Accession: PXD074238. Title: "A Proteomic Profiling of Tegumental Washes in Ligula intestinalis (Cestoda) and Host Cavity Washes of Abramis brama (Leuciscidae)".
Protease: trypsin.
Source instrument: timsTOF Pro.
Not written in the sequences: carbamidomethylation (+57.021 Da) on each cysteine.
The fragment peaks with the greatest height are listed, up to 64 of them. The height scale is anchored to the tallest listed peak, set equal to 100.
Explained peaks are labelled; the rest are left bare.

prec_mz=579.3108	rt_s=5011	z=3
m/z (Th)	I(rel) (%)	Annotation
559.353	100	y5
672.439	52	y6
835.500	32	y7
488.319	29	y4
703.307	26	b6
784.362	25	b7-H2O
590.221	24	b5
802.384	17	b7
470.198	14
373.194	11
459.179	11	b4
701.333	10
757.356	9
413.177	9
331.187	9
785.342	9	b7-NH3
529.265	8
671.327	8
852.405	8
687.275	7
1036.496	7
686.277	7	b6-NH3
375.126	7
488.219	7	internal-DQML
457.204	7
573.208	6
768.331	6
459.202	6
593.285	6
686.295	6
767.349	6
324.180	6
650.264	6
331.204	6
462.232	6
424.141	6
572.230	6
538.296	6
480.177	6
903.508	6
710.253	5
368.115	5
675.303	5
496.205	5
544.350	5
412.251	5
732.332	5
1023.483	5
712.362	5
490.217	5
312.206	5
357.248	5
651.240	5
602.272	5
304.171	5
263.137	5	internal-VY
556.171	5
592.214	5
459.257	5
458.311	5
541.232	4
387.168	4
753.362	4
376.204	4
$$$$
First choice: TNDQMLVVYLASLIR - highly likely, 90%
Precursor mass error: -13.4 ppm; Share of listed intensity explained: 52%